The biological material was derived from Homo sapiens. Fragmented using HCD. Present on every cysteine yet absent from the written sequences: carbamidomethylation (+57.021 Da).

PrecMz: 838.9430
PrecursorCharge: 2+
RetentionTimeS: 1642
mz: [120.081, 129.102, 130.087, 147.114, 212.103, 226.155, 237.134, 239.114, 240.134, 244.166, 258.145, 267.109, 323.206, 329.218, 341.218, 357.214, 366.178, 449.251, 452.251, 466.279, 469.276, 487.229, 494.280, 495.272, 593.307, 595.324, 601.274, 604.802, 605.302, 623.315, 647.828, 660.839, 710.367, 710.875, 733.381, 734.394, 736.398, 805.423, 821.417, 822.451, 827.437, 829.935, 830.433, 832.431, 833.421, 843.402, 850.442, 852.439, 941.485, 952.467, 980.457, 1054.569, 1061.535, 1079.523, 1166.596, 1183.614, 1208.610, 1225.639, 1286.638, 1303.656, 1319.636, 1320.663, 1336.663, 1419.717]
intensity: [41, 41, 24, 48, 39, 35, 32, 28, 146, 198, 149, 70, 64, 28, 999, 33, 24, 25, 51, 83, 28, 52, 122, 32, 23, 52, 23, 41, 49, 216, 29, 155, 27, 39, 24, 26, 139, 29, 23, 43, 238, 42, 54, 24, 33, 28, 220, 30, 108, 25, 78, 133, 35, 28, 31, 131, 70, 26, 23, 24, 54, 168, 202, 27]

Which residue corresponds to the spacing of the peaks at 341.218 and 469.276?
For a gap of 128.058, the match is glutamine (Q), with residue mass 128.059.

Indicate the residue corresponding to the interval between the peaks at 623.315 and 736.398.
A difference of 113.083 is observed; it matches leucine or isoleucine (L/I), residue mass 113.084.

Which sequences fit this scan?
GSIVHELNPNFQPPK [99%]

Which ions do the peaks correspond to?
immonium F: 120.081
y1-H2O: 129.102
y1-NH3: 130.087
y1: 147.114
NP internal: 212.103
y2-H2O: 226.155
VH internal: 237.134
HE-CO internal: 239.114
b3-H2O: 240.134
y2: 244.166
b3: 258.145
HE internal: 267.109
y3-H2O: 323.206
a4: 329.218
y3: 341.218
b4: 357.214
VHE internal: 366.178
y4-NH3: 452.251
y4: 469.276
PNFQ internal: 487.229
a6: 595.324
b11^2+: 604.802
b6-H2O: 605.302
b6: 623.315
y11^2+: 660.839
y12^2+: 710.367
y12^2+ iso1: 710.875
b7: 736.398
a8: 822.451
y7: 827.437
prec-H2O^2+: 829.935
prec-NH3^2+: 830.433
b8-H2O: 832.431
b8-NH3: 833.421
b8: 850.442
y8: 941.485
y9: 1054.569
b10: 1061.535
y10-NH3: 1166.596
y10: 1183.614
b11: 1208.610
y11-NH3: 1303.656
b12-NH3: 1319.636
y11: 1320.663
b12: 1336.663